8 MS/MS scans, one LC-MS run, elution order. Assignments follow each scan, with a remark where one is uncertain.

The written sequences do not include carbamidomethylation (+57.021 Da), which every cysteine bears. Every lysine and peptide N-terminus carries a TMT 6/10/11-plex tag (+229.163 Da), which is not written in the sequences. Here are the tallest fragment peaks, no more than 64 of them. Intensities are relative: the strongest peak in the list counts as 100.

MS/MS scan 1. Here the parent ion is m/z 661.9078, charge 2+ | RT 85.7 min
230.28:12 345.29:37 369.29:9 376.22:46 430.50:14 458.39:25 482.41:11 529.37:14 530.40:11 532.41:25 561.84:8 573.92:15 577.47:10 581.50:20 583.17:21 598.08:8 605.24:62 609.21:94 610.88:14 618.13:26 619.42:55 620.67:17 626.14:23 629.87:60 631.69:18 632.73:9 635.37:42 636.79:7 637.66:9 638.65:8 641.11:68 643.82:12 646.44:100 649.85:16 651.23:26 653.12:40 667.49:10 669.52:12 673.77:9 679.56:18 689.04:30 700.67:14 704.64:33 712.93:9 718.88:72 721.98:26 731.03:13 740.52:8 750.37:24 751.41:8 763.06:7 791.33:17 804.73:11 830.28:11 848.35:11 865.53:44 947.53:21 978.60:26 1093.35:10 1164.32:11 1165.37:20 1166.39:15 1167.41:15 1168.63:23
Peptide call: DIFVSGVK, almost certain
Modified residues: only the fixed ones | Calculated monoisotopic mass: 1321.8011 Da | Error: -0.1 ppm | Protein: S-adenosyl-L-methionine-dependent tRNA 4-demethylwyosine synthase TYW1 (TYW1, Q9NV66) | Taxon: Homo sapiens | Residues the ladder does not order: none
Fragment ions:
230.28 12 ?
345.29 37 b1
369.29 9 ?
376.22 46 y1
430.50 14 a2
458.39 25 b2
482.41 11 ?
529.37 14 ?
530.40 11 ?
532.41 25 y3
561.84 8 ?
573.92 15 ?
577.47 10 a3
581.50 20 ?
583.17 21 ?
598.08 8 ?
605.24 62 b3
609.21 94 ?
610.88 14 ?
618.13 26 ?
619.42 55 y4
620.67 17 ?
626.14 23 ?
629.87 60 ?
631.69 18 ?
632.73 9 ?
635.37 42 ?
636.79 7 ?
637.66 9 ?
638.65 8 ?
641.11 68 ?
643.82 12 ?
646.44 100 ?
649.85 16 ?
651.23 26 ?
653.12 40 prec-H2O²⁺
667.49 10 ?
669.52 12 ?
673.77 9 ?
679.56 18 ?
689.04 30 ?
700.67 14 ?
704.64 33 b4
712.93 9 ?
718.88 72 ?
721.98 26 ?
731.03 13 ?
740.52 8 ?
750.37 24 ?
751.41 8 ?
763.06 7 ?
791.33 17 b5
804.73 11 ?
830.28 11 ?
848.35 11 b6
865.53 44 y6
947.53 21 b7
978.60 26 y7
1093.35 10 ?
1164.32 11 ?
1165.37 20 ?
1166.39 15 ?
1167.41 15 ?
1168.63 23 ?

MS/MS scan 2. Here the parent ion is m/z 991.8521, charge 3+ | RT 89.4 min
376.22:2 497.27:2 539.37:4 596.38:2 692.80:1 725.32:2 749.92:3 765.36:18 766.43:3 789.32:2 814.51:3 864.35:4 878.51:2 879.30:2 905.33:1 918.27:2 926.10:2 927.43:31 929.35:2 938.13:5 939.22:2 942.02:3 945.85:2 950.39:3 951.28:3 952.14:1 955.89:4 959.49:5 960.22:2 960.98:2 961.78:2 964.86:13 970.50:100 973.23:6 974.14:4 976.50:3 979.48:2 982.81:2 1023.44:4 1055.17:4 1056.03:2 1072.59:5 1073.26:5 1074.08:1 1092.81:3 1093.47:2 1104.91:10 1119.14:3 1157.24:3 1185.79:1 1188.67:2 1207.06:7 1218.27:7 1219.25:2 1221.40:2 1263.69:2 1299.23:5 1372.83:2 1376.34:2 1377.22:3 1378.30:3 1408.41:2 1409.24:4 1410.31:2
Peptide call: M[Oxidation]AIVESDPEEENYKVPEYK, almost certain
Modified residues: oxidation on M1 | Calculated monoisotopic mass: 2972.5297 Da | Error: +1.6 ppm | Protein: Intermembrane lipid transfer protein VPS13A (VPS13A, Q96RL7) | Taxon: Homo sapiens | Residues the ladder does not order: V4-E10, N12-K14, P16-E17
Fragment ions:
376.22 2 y1
497.27 2 ?
539.37 4 y2
596.38 2 ?
692.80 1 ?
725.32 2 ?
749.92 3 y8²⁺
765.36 18 y4
766.43 3 y4 M+1
789.32 2 ?
814.51 3 y9²⁺
864.35 4 y5
878.51 2 ?
879.30 2 ?
905.33 1 ?
918.27 2 ?
926.10 2 ?
927.43 31 ?
929.35 2 ?
938.13 5 ?
939.22 2 ?
942.02 3 ?
945.85 2 ?
950.39 3 ?
951.28 3 ?
952.14 1 ?
955.89 4 ?
959.49 5 ?
960.22 2 ?
960.98 2 ?
961.78 2 ?
964.86 13 ?
970.50 100 ?
973.23 6 ?
974.14 4 ?
976.50 3 ?
979.48 2 ?
982.81 2 ?
1023.44 4 ?
1055.17 4 ?
1056.03 2 ?
1072.59 5 ?
1073.26 5 ?
1074.08 1 ?
1092.81 3 ?
1093.47 2 ?
1104.91 10 b15²⁺
1119.14 3 ?
1157.24 3 ?
1185.79 1 ?
1188.67 2 ?
1207.06 7 y16²⁺
1218.27 7 b17²⁺
1219.25 2 ?
1221.40 2 ?
1263.69 2 y17²⁺
1299.23 5 y18²⁺
1372.83 2 ?
1376.34 2 ?
1377.22 3 ?
1378.30 3 ?
1408.41 2 ?
1409.24 4 ?
1410.31 2 ?

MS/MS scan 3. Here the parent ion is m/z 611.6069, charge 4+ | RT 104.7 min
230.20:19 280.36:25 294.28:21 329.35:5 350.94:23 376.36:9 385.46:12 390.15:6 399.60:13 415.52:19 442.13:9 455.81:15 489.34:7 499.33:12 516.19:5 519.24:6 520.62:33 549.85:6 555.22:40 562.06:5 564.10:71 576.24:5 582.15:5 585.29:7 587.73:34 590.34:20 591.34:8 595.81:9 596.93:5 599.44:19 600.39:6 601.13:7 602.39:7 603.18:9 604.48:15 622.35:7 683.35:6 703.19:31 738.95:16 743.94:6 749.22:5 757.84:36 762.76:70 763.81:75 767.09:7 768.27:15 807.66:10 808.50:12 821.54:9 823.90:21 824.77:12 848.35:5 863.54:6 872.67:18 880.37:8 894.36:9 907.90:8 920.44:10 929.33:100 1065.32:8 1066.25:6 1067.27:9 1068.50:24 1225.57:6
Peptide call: KPLLESVPYEEALANRR, almost certain
Modified residues: only the fixed ones | Calculated monoisotopic mass: 2442.4000 Da | Error: -0.6 ppm | Protein: Protein phosphatase 1 regulatory subunit 21 (PPP1R21, Q6ZMI0) | Taxon: Homo sapiens | Residues the ladder does not order: V7-E10, A14-R17
Fragment ions:
230.20 19 ?
280.36 25 ?
294.28 21 b1²⁺
329.35 5 ?
350.94 23 y6²⁺
376.36 9 ?
385.46 12 ?
390.15 6 ?
399.60 13 b3²⁺
415.52 19 y7²⁺
442.13 9 ?
455.81 15 b4²⁺
489.34 7 ?
499.33 12 y4-NH3
516.19 5 y4
519.24 6 ?
520.62 33 b5²⁺
549.85 6 y14³⁺
555.22 40 ?
562.06 5 ?
564.10 71 b6²⁺
576.24 5 ?
582.15 5 ?
585.29 7 ?
587.73 34 y15³⁺ or b1
590.34 20 ?
591.34 8 ?
595.81 9 ?
596.93 5 ?
599.44 19 ?
600.39 6 ?
601.13 7 ?
602.39 7 ?
603.18 9 ?
604.48 15 ?
622.35 7 ?
683.35 6 y6-NH3
703.19 31 y12²⁺
738.95 16 ?
743.94 6 ?
749.22 5 ?
757.84 36 ?
762.76 70 ?
763.81 75 ?
767.09 7 ?
768.27 15 ?
807.66 10 ?
808.50 12 ?
821.54 9 ?
823.90 21 y14²⁺
824.77 12 ?
848.35 5 ?
863.54 6 b11-H2O²⁺
872.67 18 b11²⁺
880.37 8 y15²⁺
894.36 9 ?
907.90 8 b12²⁺
920.44 10 ?
929.33 100 y16²⁺
1065.32 8 ?
1066.25 6 ?
1067.27 9 ?
1068.50 24 ?
1225.57 6 ?

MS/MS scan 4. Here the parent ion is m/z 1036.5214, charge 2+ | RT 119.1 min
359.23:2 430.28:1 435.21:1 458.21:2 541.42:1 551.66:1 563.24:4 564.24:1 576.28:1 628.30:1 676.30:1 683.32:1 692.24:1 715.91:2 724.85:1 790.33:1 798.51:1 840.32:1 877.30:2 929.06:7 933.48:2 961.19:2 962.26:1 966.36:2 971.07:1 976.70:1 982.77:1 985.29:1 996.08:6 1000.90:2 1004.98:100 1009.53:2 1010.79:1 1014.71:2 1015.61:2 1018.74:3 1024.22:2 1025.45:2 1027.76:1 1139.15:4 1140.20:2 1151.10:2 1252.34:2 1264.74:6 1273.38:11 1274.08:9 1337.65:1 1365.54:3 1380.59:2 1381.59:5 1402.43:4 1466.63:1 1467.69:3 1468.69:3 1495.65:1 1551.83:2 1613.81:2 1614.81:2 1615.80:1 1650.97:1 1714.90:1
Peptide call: EVM[Oxidation]SPLQAMSSYTVAGR, more likely than not; else EVMSPLQAM[Oxidation]SSYTVAGR, less likely
Same sequence; the site is what is uncertain.
Protein: Neurolysin, mitochondrial (NLN, Q9BYT8) | Taxon: Homo sapiens
Fragment ions, assuming the first:
359.23 2 ?
430.28 1 ?
435.21 1 ?
458.21 2 ?
541.42 1 ?
551.66 1 ?
563.24 4 ?
564.24 1 ?
576.28 1 ?
628.30 1 ?
676.30 1 ?
683.32 1 ?
692.24 1 ?
715.91 2 ?
724.85 1 ?
790.33 1 ?
798.51 1 ?
840.32 1 ?
877.30 2 ?
929.06 7 ?
933.48 2 ?
961.19 2 ?
962.26 1 ?
966.36 2 ?
971.07 1 ?
976.70 1 ?
982.77 1 ?
985.29 1 ?
996.08 6 ?
1000.90 2 ?
1004.98 100 ?
1009.53 2 ?
1010.79 1 ?
1014.71 2 ?
1015.61 2 ?
1018.74 3 ?
1024.22 2 ?
1025.45 2 ?
1027.76 1 ?
1139.15 4 ?
1140.20 2 ?
1151.10 2 ?
1252.34 2 ?
1264.74 6 ?
1273.38 11 ?
1274.08 9 ?
1337.65 1 ?
1365.54 3 ?
1380.59 2 ?
1381.59 5 ?
1402.43 4 ?
1466.63 1 ?
1467.69 3 y14
1468.69 3 y14 M+1
1495.65 1 ?
1551.83 2 b12-H2O
1613.81 2 ?
1614.81 2 ?
1615.80 1 ?
1650.97 1 ?
1714.90 1 ?

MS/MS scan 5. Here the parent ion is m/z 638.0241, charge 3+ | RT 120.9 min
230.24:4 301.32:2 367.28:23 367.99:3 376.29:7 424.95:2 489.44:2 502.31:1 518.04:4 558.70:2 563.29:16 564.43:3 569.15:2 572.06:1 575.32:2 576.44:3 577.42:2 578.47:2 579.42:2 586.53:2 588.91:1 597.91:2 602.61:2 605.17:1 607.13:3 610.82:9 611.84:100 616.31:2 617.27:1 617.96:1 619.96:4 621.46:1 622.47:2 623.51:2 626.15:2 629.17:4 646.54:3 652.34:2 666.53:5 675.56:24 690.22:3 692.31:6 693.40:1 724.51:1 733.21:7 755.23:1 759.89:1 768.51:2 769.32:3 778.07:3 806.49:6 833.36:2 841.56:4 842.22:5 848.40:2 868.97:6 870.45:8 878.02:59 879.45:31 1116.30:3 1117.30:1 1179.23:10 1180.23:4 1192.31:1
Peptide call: AFDEWWDKK, almost certain
Modified residues: only the fixed ones | Calculated monoisotopic mass: 1911.0499 Da | Error: +0.3 ppm | Protein: Histone-lysine N-methyltransferase SETD1B (SETD1B, Q9UPS6) | Taxon: Homo sapiens | Residues the ladder does not order: F2-D3, W6-D7
Fragment ions:
230.24 4 ?
301.32 2 ?
367.28 23 y2²⁺
367.99 3 ?
376.29 7 y1
424.95 2 ?
489.44 2 ?
502.31 1 ?
518.04 4 ?
558.70 2 ?
563.29 16 b3
564.43 3 b3 M+1
569.15 2 ?
572.06 1 ?
575.32 2 ?
576.44 3 ?
577.42 2 ?
578.47 2 ?
579.42 2 ?
586.53 2 ?
588.91 1 ?
597.91 2 ?
602.61 2 ?
605.17 1 ?
607.13 3 ?
610.82 9 y5²⁺
611.84 100 ?
616.31 2 ?
617.27 1 ?
617.96 1 ?
619.96 4 ?
621.46 1 ?
622.47 2 ?
623.51 2 ?
626.15 2 ?
629.17 4 ?
646.54 3 ?
652.34 2 ?
666.53 5 ?
675.56 24 y6²⁺
690.22 3 ?
692.31 6 b4
693.40 1 b4 M+1
724.51 1 ?
733.21 7 ?
755.23 1 ?
759.89 1 ?
768.51 2 ?
769.32 3 ?
778.07 3 ?
806.49 6 y8²⁺
833.36 2 ?
841.56 4 ?
842.22 5 ?
848.40 2 ?
868.97 6 ?
870.45 8 ?
878.02 59 b5
879.45 31 ?
1116.30 3 ?
1117.30 1 ?
1179.23 10 b7
1180.23 4 b7 M+1
1192.31 1 ?

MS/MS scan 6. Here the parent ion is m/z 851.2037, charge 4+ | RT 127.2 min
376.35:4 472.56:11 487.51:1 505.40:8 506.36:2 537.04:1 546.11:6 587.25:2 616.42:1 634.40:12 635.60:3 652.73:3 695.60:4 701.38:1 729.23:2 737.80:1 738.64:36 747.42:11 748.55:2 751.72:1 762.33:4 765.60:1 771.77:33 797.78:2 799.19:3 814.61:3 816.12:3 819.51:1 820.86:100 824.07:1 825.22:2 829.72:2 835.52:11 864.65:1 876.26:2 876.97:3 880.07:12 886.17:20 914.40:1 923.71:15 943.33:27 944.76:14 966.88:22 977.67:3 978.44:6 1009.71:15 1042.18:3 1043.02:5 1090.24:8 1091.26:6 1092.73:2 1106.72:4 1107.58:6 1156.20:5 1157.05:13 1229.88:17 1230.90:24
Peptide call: EKVWAHYEEQPVEEVM[Oxidation]PVLEEK, almost certain
Modified residues: oxidation on M16 | Calculated monoisotopic mass: 3400.7833 Da | Error: +0.7 ppm | Protein: Staphylococcal nuclease domain-containing protein 1 (SND1, Q7KZF4) | Taxon: Homo sapiens | Residues the ladder does not order: E1-E9, Q10-E14, P17-V18
Fragment ions:
376.35 4 y1
472.56 11 y6²⁺
487.51 1 ?
505.40 8 y2
506.36 2 y2 M+1
537.04 1 ?
546.11 6 ?
587.25 2 ?
616.42 1 ?
634.40 12 y3
635.60 3 y3 M+1
652.73 3 ?
695.60 4 ?
701.38 1 ?
729.23 2 ?
737.80 1 ?
738.64 36 b14³⁺
747.42 11 y4
748.55 2 y4 M+1
751.72 1 ?
762.33 4 ?
765.60 1 ?
771.77 33 b15³⁺
797.78 2 ?
799.19 3 ?
814.61 3 ?
816.12 3 b9²⁺
819.51 1 ?
820.86 100 b16³⁺
824.07 1 ?
825.22 2 ?
829.72 2 ?
835.52 11 ?
864.65 1 ?
876.26 2 ?
876.97 3 ?
880.07 12 ?
886.17 20 b18³⁺ or y13²⁺
914.40 1 ?
923.71 15 b19³⁺
943.33 27 y6
944.76 14 ?
966.88 22 b20³⁺
977.67 3 ?
978.44 6 ?
1009.71 15 ?
1042.18 3 ?
1043.02 5 ?
1090.24 8 ?
1091.26 6 ?
1092.73 2 ?
1106.72 4 ?
1107.58 6 ?
1156.20 5 ?
1157.05 13 ?
1229.88 17 b16²⁺
1230.90 24 ?

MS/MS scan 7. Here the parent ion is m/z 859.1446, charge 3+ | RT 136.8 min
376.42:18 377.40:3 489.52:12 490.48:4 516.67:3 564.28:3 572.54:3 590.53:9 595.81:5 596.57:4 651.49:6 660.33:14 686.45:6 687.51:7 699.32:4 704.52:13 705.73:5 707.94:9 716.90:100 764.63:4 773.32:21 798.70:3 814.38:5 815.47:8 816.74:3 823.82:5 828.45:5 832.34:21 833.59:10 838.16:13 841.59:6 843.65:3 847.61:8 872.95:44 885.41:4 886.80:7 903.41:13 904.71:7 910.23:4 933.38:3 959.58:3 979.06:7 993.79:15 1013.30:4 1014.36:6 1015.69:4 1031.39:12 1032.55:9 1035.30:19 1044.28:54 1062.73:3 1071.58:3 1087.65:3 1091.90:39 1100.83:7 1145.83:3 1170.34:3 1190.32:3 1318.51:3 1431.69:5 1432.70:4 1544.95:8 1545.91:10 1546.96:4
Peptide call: LELNSM[Oxidation]QEQLIQAQNTLK, almost certain
Modified residues: oxidation on M6 | Calculated monoisotopic mass: 2574.4093 Da | Error: +1.0 ppm | Protein: Early endosome antigen 1 (EEA1, Q15075) | Taxon: Homo sapiens | Residues the ladder does not order: L1-N4, S5-M6, Q7-L10
Fragment ions:
376.42 18 y1
377.40 3 y1 M+1
489.52 12 y2
490.48 4 y2 M+1
516.67 3 ?
564.28 3 ?
572.54 3 y3-H2O
590.53 9 y3
595.81 5 ?
596.57 4 ?
651.49 6 ?
660.33 14 ?
686.45 6 y4-H2O
687.51 7 y4-NH3
699.32 4 b4
704.52 13 y4
705.73 5 ?
707.94 9 ?
716.90 100 ?
764.63 4 ?
773.32 21 b11²⁺
798.70 3 ?
814.38 5 ?
815.47 8 y5-NH3
816.74 3 ?
823.82 5 ?
828.45 5 ?
832.34 21 y5
833.59 10 ?
838.16 13 ?
841.59 6 ?
843.65 3 ?
847.61 8 ?
872.95 44 b13²⁺
885.41 4 ?
886.80 7 ?
903.41 13 y6
904.71 7 ?
910.23 4 ?
933.38 3 b6
959.58 3 ?
979.06 7 ?
993.79 15 b15²⁺
1013.30 4 ?
1014.36 6 ?
1015.69 4 ?
1031.39 12 y7
1032.55 9 y7 M+1
1035.30 19 b16-H2O²⁺
1044.28 54 b16²⁺
1062.73 3 ?
1071.58 3 ?
1087.65 3 ?
1091.90 39 b17-H2O²⁺
1100.83 7 b17²⁺
1145.83 3 ?
1170.34 3 ?
1190.32 3 ?
1318.51 3 ?
1431.69 5 b10
1432.70 4 b10 M+1
1544.95 8 b11
1545.91 10 b11 M+1
1546.96 4 ?

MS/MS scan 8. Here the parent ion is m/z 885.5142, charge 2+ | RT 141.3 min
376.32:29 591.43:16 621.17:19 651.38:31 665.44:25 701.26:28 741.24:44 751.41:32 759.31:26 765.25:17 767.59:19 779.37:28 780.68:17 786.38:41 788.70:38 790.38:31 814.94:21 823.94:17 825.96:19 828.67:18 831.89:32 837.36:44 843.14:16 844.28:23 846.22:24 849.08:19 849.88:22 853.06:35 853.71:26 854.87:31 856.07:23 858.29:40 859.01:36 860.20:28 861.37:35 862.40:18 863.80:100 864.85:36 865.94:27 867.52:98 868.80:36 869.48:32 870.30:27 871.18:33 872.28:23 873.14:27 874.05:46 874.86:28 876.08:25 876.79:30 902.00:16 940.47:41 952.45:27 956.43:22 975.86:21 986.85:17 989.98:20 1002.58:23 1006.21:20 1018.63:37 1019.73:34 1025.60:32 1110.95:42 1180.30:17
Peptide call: QQSFFLAETLK, highly likely
Modified residues: only the fixed ones | Calculated monoisotopic mass: 1769.0129 Da | Error: +0.5 ppm | Residues the ladder does not order: Q1-F5, A7-L10
Fragment ions:
376.32 29 y1
591.43 16 ?
621.17 19 ?
651.38 31 ?
665.44 25 ?
701.26 28 ?
741.24 44 ?
751.41 32 ?
759.31 26 ?
765.25 17 ?
767.59 19 ?
779.37 28 ?
780.68 17 ?
786.38 41 ?
788.70 38 ?
790.38 31 y5
814.94 21 ?
823.94 17 ?
825.96 19 ?
828.67 18 ?
831.89 32 ?
837.36 44 ?
843.14 16 ?
844.28 23 ?
846.22 24 ?
849.08 19 ?
849.88 22 ?
853.06 35 ?
853.71 26 ?
854.87 31 ?
856.07 23 ?
858.29 40 ?
859.01 36 ?
860.20 28 ?
861.37 35 ?
862.40 18 ?
863.80 100 ?
864.85 36 ?
865.94 27 ?
867.52 98 b5
868.80 36 ?
869.48 32 ?
870.30 27 ?
871.18 33 ?
872.28 23 ?
873.14 27 ?
874.05 46 ?
874.86 28 ?
876.08 25 ?
876.79 30 prec-H2O²⁺
902.00 16 ?
940.47 41 ?
952.45 27 ?
956.43 22 ?
975.86 21 ?
986.85 17 ?
989.98 20 ?
1002.58 23 ?
1006.21 20 ?
1018.63 37 ?
1019.73 34 ?
1025.60 32 ?
1110.95 42 ?
1180.30 17 ?

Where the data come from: The sample originates from Homo sapiens. Sample conditions: run type: fraction series; material: hiPSC-derived pancreatic endocrine cells and adult pancreatic islets (mixed in TMT pool); extract: basic pH reversed-phase peptide fraction. The peptides result from digestion with trypsin. Tandem mass spectra were obtained on Orbitrap Fusion by means of CID fragmentation. Fragment masses are of low resolution, good to about 0.5 m/z.